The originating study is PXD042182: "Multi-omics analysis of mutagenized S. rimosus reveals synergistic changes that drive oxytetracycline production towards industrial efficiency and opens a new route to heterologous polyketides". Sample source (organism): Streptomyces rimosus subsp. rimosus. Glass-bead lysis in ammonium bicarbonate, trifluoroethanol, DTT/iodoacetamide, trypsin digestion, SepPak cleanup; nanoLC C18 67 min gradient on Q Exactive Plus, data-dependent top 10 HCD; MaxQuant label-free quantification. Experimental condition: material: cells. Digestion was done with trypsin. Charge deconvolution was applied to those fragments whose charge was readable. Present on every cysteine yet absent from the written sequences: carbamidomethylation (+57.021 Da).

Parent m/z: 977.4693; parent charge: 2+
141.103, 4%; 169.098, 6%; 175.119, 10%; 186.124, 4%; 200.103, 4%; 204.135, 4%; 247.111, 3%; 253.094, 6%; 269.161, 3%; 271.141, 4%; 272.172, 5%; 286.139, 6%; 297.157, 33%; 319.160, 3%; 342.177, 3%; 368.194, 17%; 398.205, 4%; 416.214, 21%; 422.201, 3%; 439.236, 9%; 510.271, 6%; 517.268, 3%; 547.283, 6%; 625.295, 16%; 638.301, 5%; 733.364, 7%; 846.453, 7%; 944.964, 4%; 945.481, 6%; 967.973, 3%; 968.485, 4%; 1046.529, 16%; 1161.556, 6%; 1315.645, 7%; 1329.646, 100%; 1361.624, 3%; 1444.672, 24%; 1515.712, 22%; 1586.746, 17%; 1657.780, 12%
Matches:
1. PAQAAADPADAELWGSVER (99%)
Formula: C84H128N24O30 | Monoisotopic mass: 1952.9228 Da | Precursor error: +0.6 ppm | Matched intensity: 78% | Bond coverage: 12 of 18 | Protein's organism: Streptomyces rimosus | Measured neutral mass: 1952.924 Da
Marked peaks:
  175.119 y1
  547.283 y5
  733.364 y6
  846.453 y7
  1046.529 y9
  1161.556 y10
  1329.646 y12
  1444.672 y13
  1515.712 y14
  1586.746 y15
  1657.780 y16
  169.098 b2
  297.157 b3
  368.194 b4
  439.236 b5
  510.271 b6
  625.295 b7
  422.201 b5-NH3
  141.103 a2
  269.161 a3
  200.103 int(AQ)
  271.141 int(AQA)
  342.177 int(AQAA)